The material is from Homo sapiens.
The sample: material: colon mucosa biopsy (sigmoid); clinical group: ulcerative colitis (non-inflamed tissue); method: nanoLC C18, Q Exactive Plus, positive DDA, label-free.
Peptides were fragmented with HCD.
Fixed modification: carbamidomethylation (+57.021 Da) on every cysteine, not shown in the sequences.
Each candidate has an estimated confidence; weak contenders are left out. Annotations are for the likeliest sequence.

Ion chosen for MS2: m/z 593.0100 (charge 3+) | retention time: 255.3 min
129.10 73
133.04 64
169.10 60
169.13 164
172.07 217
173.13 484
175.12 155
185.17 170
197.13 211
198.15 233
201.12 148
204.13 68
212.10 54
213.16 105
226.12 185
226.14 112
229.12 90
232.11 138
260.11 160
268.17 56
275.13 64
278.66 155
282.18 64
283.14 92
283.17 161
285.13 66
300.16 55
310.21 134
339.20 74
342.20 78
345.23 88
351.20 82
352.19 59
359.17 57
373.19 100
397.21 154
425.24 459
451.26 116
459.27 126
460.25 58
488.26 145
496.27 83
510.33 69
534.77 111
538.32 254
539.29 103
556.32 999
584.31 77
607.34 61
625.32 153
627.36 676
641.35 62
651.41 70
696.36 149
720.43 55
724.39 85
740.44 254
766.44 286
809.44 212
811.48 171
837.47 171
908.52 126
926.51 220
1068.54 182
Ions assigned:
173.13 a(2)
175.12 y(1)
201.12 b(2)
278.66 y(5)++
282.18 int(IAP)
283.14 int(APN)
300.16 int(IDA)
310.21 int(LPV)
342.20 int(LDL)
345.23 y(3)
425.24 int(PVLD)
459.27 y(4)
510.33 b(5)
538.32 int(PVLDL)
539.29 y(5)-NH3
556.32 y(5)
627.36 y(6)
651.41 int(PVLDLI)
720.43 b(7)-H2O
740.44 y(7)
811.48 y(8)
926.51 y(9)
Peptide call: SLPVLDLIDAIAPNAVR
How sure: secure
Competing matches: none found
Chemical formula: C80H137N21O24
Monoisotopic mass: 1776.0145 Da
Mass error: -3.6 ppm
Intensity explained: 49%
From protein: Plastin-1 (PLS1, Q14651)